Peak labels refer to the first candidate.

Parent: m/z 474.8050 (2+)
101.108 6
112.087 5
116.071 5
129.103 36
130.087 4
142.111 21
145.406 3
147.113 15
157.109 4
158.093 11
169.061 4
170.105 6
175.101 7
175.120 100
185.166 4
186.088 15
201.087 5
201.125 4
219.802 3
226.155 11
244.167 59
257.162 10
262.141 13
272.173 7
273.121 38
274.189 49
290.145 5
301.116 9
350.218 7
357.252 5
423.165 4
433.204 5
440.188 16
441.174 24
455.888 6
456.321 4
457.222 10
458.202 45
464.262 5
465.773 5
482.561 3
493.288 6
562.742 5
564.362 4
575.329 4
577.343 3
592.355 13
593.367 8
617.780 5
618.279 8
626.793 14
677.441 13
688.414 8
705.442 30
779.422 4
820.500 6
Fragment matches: y1 at 147.11, y2 at 244.17, y3 at 357.25, y4 at 456.32, y5 at 593.37, y7 at 820.50, b4 at 493.29, b5 at 592.36, b6 at 705.44, y1-18 at 129.10, y1-17 at 130.09, y2-18 at 226.16, b5-17 at 575.33, b6-17 at 688.41, a1 at 101.11, a5 at 564.36, int. LHV at 350.22, int. NLHV at 464.26
Possible peptides:
  KNLHVIPK: 99%
PTMs: none | Elemental formula: C44H77N13O10 | Calculated monoisotopic mass: 947.5916 Da | Mass error: +4.0 ppm | Intensity explained: 32% | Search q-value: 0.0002 | From protein: Glycosyltransferase family 1 protein (C3Y92_18715, A0A4P6HPE0) | Residues: 217-224 | Order not shown by the fragments: N2-L3

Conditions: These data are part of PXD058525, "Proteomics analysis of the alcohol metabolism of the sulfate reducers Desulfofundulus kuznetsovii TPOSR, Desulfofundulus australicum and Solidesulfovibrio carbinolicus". The sample: material: cells; genotype: wild type; treatment: electron donor: ethanol; dose: 20 mM; medium: sulfate basal medium with cobalt and vitamin B12; time: mid-exponential phase. The protease here was trypsin. Spectra were recorded on Orbitrap Exploris 480 using HCD fragmentation.